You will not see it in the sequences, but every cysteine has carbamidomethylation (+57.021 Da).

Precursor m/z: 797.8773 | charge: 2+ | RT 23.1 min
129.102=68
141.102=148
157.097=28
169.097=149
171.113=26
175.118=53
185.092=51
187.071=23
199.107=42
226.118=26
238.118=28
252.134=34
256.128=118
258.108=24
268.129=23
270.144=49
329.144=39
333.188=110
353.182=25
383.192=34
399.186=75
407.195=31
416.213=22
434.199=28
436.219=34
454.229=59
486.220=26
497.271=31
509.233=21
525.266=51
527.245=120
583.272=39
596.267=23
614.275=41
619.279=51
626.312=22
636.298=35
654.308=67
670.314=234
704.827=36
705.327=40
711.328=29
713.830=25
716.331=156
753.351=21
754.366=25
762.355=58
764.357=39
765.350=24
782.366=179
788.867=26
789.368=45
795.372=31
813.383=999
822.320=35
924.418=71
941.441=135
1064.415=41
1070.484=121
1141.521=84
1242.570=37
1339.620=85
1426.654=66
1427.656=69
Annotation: 175.118 (y1 +R), 333.188 (y3 +SA), 619.279 (y7), 716.331 (y8 +P), 813.383 (y9 +P), 407.195 (y9++), 941.441 (y10 +Q), 1070.484 (y11 +E), 1141.521 (y12 +A), 1242.570 (y13 +T), 1339.620 (y14 +P), 670.314 (y14++), 1426.654 (y15 +S), 713.830 (y15++), 762.355 (y16++ +P), 169.097 (b2 +AP), 256.128 (b3 +S), 353.182 (b4 +P), 454.229 (b5 +T), 525.266 (b6 +A), 654.308 (b7 +E), 782.366 (b8 +Q), 795.372 (y9-H2O), 924.418 (y10-NH3), 704.827 (y15-H2O++), 753.351 (y16-H2O++), 238.118 (b3-H2O), 436.219 (b5-H2O), 636.298 (b7-H2O), 764.357 (b8-H2O), 141.102 (a2), 497.271 (a6), 626.312 (a7), 788.867 (precursor-H2O++), 789.368 (precursor-NH3++), 157.097 (internal PS-CO), 171.113 (internal PT-CO), 185.092 (internal PS), 199.107 (internal PT), 226.118 (internal QP), 252.134 (internal PPG), 258.108 (internal EQ), 270.144 (internal PTA), 329.144 (internal AEQ), 383.192 (internal PSPT), 399.186 (internal PTAE), 527.245 (internal PTAEQ), 583.272 (internal PSPTAE), 705.327 (y15-H2O++ isotope), 1427.656 (y15 isotope)
Candidate: APSPTAEQPPGGGDSAR
Estimated probability: 99%
Modifications: none; Chemical formula: C65H103N21O26; Theoretical neutral mass: 1593.7383 Da; Cleavages seen: 12 of 16; Protein's organism: Homo sapiens; Neutral mass: 1593.740 Da

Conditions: Sample organism: Homo sapiens. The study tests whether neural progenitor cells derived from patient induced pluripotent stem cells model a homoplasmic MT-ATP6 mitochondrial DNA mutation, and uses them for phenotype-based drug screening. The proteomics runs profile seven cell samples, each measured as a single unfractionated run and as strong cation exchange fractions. Conditions of this sample: method: strong cation exchange fractionation; extract: strong cation exchange peptide fraction; fraction: SCX fraction 2. Proteolysis: trypsin. Fragmented using HCD.